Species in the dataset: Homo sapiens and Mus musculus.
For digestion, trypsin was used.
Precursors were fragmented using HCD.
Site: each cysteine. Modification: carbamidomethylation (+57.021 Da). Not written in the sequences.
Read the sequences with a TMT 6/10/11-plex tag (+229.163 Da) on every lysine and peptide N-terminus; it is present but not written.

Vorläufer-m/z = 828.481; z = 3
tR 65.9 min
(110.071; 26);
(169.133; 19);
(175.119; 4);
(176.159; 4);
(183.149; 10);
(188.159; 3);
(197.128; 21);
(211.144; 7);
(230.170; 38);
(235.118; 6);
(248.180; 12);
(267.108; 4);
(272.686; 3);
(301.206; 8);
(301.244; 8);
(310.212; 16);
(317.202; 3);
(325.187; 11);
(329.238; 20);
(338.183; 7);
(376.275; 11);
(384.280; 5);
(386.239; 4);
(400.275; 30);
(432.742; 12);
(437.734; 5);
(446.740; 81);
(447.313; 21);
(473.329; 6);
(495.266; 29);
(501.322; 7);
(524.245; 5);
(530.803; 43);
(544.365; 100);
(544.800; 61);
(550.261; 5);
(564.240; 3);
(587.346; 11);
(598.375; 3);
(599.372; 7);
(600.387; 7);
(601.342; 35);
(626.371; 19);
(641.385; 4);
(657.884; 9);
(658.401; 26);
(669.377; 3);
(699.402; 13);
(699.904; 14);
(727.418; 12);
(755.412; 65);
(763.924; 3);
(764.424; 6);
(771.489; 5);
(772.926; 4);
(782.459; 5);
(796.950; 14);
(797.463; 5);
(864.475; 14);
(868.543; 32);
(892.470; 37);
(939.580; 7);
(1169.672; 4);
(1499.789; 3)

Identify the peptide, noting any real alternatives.
1. VAPEEHPVLLTEAPLNPKA: confident

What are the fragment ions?
- 447.31: y2
- 544.37: y3
- 272.69: y3²⁺
- 658.40: y4
- 771.49: y5
- 868.54: y6
- 939.58: y7
- 1169.67: y9
- 329.24: b1
- 400.28: b2
- 626.37: b4
- 755.41: b5
- 892.47: b6
- 446.74: b6²⁺
- 495.27: b7²⁺
- 544.80: b8²⁺
- 601.34: b9²⁺
- 657.88: b10²⁺
- 772.93: b12²⁺
- 641.39: y4-NH3
- 437.73: b6-H2O²⁺
- 699.40: b11-H2O²⁺
- 763.92: b12-H2O²⁺
- 301.24: a1
- 598.38: a4
- 727.42: a5
- 864.48: a6
- 169.13: int(PV-CO)
- 183.15: int(PL-CO)
- 197.13: int(PV)
- 211.14: int(PL)
- 235.12: int(HP)
- 267.11: int(EH)
- 310.21: int(PVL)
- 325.19: int(PLN)
- 110.07: Imm-H
- 230.17: intact tag
- 699.90: b11-H2O²⁺ M+1
- 764.42: b12-H2O²⁺ M+1

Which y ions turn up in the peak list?
y2, y3, y4, y5, y6, y7 and y9.

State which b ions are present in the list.
b1, b2, b4, b5, b6, b7, b8, b9, b10 and b12.

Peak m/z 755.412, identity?
The peak at m/z 755.412 is the ion b5, which here means the first 5 residues (VAPEE), charge 1+.